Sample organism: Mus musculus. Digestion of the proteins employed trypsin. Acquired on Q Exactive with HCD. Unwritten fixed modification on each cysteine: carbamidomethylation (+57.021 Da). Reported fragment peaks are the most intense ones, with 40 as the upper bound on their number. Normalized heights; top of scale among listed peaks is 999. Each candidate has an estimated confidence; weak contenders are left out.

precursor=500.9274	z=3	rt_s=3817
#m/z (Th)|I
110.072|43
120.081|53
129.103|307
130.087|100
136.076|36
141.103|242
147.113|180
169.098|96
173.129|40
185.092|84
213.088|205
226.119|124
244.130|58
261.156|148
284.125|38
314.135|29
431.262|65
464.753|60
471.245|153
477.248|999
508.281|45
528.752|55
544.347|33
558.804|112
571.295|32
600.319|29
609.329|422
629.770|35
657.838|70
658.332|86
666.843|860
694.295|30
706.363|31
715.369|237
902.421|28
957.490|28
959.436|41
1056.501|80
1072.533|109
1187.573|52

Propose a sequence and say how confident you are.
APDTTARDELGLNK - high, 99%

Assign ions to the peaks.
129.103 [y1-H2O], 130.087 [y1-NH3], 141.103 [a2], 147.113 [y1], 169.098 [b2], 185.092 [int. PD-CO], 213.088 [int. PD], 244.130 [y2-NH3], 261.156 [y2], 284.125 [b3], 314.135 [int. PDT], 431.262 [y4], 477.248 [y13^3+], 508.281 [y9^2+], 544.347 [y5], 558.804 [y10^2+], 600.319 [y11-H2O^2+], 609.329 [y11^2+], 657.838 [y12-H2O^2+], 658.332 [y12-NH3^2+], 666.843 [y12^2+], 706.363 [y13-H2O^2+], 715.369 [y13^2+]